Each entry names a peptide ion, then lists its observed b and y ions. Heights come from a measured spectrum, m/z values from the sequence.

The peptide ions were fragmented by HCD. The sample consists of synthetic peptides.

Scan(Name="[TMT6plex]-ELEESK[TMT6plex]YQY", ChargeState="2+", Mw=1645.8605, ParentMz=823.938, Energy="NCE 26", peak_list=[(310.140, 1, "y2"), (359.213, 22, "b1"), (472.297, 13, "b2"), (473.203, 2, "y3"), (587.840, 26, "b6++"), (601.339, 19, "b3"), (669.371, 36, "b7++"), (730.382, 19, "b4"), (733.401, 100, "b8++"), (817.414, 11, "b5"), (830.461, 6, "y4"), (917.493, 21, "y5"), (1046.536, 16, "y6"), (1174.672, 3, "b6"), (1175.578, 14, "y7"), (1288.662, 21, "y8")])

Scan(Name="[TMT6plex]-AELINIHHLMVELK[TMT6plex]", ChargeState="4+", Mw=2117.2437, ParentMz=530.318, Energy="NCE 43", peak_list=[(245.184, 2, "y2++"), (301.207, 7, "b1"), (376.276, 100, "y1"), (430.250, 36, "b2"), (489.360, 48, "y2"), (510.806, 32, "b7++"), (543.334, 30, "b3"), (579.335, 34, "b8++"), (618.402, 19, "y3"), (635.877, 15, "b9++"), (656.418, 9, "b4"), (701.397, 3, "b10++"), (717.471, 5, "y4"), (770.461, 25, "b5"), (848.511, 3, "y5"), (883.545, 25, "b6"), (961.595, 2, "y6"), (1020.604, 15, "b7")])

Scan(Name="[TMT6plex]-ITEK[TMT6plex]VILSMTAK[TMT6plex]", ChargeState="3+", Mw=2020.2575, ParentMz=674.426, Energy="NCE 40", peak_list=[(343.254, 49, "b1"), (376.276, 95, "y1"), (444.302, 12, "b2"), (447.313, 44, "y2"), (465.805, 59, "b4++"), (515.339, 100, "b5++"), (548.361, 43, "y3"), (571.881, 84, "b6++"), (573.345, 27, "b3"), (628.423, 41, "b7++"), (671.939, 39, "b8++"), (679.401, 29, "y4"), (724.967, 12, "y9++"), (737.459, 9, "b9++"), (766.433, 83, "y5"), (787.983, 11, "b10++"), (789.489, 9, "y10++"), (840.013, 24, "y11++"), (879.517, 62, "y6"), (930.602, 11, "b4"), (992.601, 28, "y7"), (1029.671, 17, "b5"), (1091.670, 13, "y8"), (1142.755, 10, "b6"), (1255.839, 7, "b7"), (1342.871, 6, "b8")])

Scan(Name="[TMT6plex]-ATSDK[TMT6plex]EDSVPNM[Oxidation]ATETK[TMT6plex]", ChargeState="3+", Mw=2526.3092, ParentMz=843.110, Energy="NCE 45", peak_list=[(301.207, 19, "b1"), (376.276, 38, "y1"), (402.255, 9, "b2"), (477.323, 42, "y2"), (481.290, 3, "b5++"), (489.287, 5, "b3"), (545.811, 7, "b6++"), (603.324, 100, "b7++"), (604.314, 48, "b4"), (606.366, 27, "y3"), (646.840, 32, "b8++"), (696.375, 10, "b9++"), (707.414, 25, "y4"), (744.901, 2, "b10++"), (778.451, 20, "y5"), (801.922, 5, "b11++"), (961.572, 3, "b5"), (962.509, 3, "y13++"), (1063.538, 4, "y15++"), (1205.641, 24, "b7"), (1235.650, 3, "y9"), (1292.673, 9, "b8"), (1391.742, 2, "b9")])

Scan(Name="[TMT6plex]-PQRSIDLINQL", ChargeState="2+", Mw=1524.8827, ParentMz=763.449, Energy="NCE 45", peak_list=[(132.102, 2, "y1"), (406.253, 3, "b5++"), (455.282, 5, "b2"), (463.766, 100, "b6++"), (520.309, 7, "b7++"), (576.851, 2, "b8++"), (611.383, 3, "b3"), (633.872, 3, "b9++"), (698.415, 3, "b4"), (811.499, 3, "b5"), (926.526, 39, "b6"), (1039.610, 7, "b7")])

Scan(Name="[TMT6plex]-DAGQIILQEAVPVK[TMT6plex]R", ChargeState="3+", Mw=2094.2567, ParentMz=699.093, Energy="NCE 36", peak_list=[(175.119, 25, "y1"), (345.197, 25, "b1"), (364.753, 26, "y4++"), (416.234, 10, "b2"), (449.805, 27, "y6++"), (473.256, 10, "b3"), (514.327, 5, "y7++"), (532.377, 4, "y2"), (578.356, 8, "y8++"), (601.314, 88, "b4"), (631.445, 3, "y3"), (634.898, 15, "y9++"), (691.440, 13, "y10++"), (714.398, 100, "b5"), (728.498, 58, "y4"), (747.982, 5, "y11++"), (812.011, 2, "y12++"), (827.482, 53, "b6"), (840.522, 8, "y13++"), (876.041, 9, "y14++"), (898.604, 17, "y6"), (940.567, 20, "b7"), (1027.646, 13, "y7"), (1068.625, 4, "b8"), (1155.705, 13, "y8"), (1197.668, 4, "b9"), (1268.789, 13, "y9"), (1381.873, 3, "y10")])

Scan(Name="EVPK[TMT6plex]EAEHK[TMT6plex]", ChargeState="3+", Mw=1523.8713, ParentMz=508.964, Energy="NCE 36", peak_list=[(229.118, 9, "b2"), (257.171, 59, "y2++"), (321.692, 7, "y3++"), (357.211, 19, "y4++"), (376.276, 68, "y1"), (442.258, 5, "b6++"), (513.335, 65, "y2"), (600.361, 16, "y6++"), (642.377, 28, "y3"), (648.887, 100, "y7++"), (713.414, 13, "y4"), (812.472, 5, "b5"), (842.457, 9, "y5")])

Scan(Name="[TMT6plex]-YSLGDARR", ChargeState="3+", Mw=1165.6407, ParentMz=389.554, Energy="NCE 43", peak_list=[(166.114, 3, "y2++"), (175.119, 65, "y1"), (201.632, 100, "y3++"), (259.146, 2, "y4++"), (287.656, 1, "y5++"), (344.198, 3, "y6++"), (387.714, 5, "y7++"), (393.234, 31, "b1"), (402.257, 4, "y3"), (480.266, 30, "b2"), (574.306, 1, "y5"), (593.350, 2, "b3"), (650.371, 3, "b4"), (765.398, 5, "b5")])

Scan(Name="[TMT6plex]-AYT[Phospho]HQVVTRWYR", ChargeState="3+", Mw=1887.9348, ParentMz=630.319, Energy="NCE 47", peak_list=[(175.119, 100, "y1"), (301.207, 77, "b1"), (338.182, 16, "y2"), (391.209, 1, "y5++"), (440.743, 2, "y6++"), (464.271, 49, "b2"), (490.277, 1, "y7++"), (524.262, 21, "y3"), (554.307, 5, "y8++"), (622.836, 5, "y9++"), (680.363, 2, "y4"), (781.410, 3, "y5"), (880.479, 2, "y6"), (979.547, 2, "y7"), (1107.606, 2, "y8")])

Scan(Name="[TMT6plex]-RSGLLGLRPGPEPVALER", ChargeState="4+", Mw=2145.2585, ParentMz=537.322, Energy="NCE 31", peak_list=[(175.119, 82, "y1"), (193.639, 5, "b1++"), (237.155, 4, "b2++"), (265.666, 3, "b3++"), (304.162, 3, "y2"), (322.208, 4, "b4++"), (342.706, 22, "y6++"), (361.571, 12, "b8+++"), (378.750, 4, "b5++"), (407.261, 6, "b6++"), (412.929, 6, "b10+++"), (417.246, 6, "y3"), (445.280, 2, "b11+++"), (455.753, 2, "y8++"), (463.803, 4, "b7++"), (488.295, 100, "b12+++"), (520.646, 19, "b13+++"), (541.853, 6, "b8++"), (553.668, 27, "b14+++"), (577.347, 60, "b15+++"), (587.351, 12, "y5"), (615.042, 23, "b16+++"), (643.409, 1, "b4"), (658.056, 56, "b17+++"), (667.383, 4, "y12++"), (684.404, 61, "y6"), (695.894, 23, "y13++"), (731.938, 22, "b12++"), (752.436, 11, "y14++"), (808.978, 2, "y15++"), (813.446, 4, "y7"), (829.999, 9, "b14++"), (837.489, 5, "y16++"), (865.517, 34, "b15++"), (881.005, 2, "y17++"), (910.499, 5, "y8"), (922.059, 10, "b16++"), (967.521, 1, "y9"), (1064.573, 6, "y10")])

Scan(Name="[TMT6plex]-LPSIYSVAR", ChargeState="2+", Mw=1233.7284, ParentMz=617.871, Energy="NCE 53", peak_list=[(175.119, 100, "y1"), (246.156, 17, "y2"), (343.254, 75, "b1"), (345.224, 7, "y3"), (432.257, 8, "y4"), (440.307, 6, "b2"), (527.339, 36, "b3"), (595.320, 5, "y5"), (640.423, 12, "b4"), (708.404, 2, "y6"), (795.436, 3, "y7"), (803.486, 3, "b5"), (892.489, 5, "y8")])

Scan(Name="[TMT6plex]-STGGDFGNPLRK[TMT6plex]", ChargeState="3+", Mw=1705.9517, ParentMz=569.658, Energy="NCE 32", peak_list=[(317.202, 4, "b1"), (371.760, 4, "y4++"), (376.276, 6, "y1"), (418.250, 2, "b2"), (457.293, 1, "y6++"), (530.827, 100, "y7++"), (645.362, 3, "y10++"), (647.320, 51, "b5"), (666.349, 3, "b11++"), (695.886, 7, "y11++"), (794.388, 2, "b6"), (851.410, 5, "b7"), (965.453, 7, "b8")])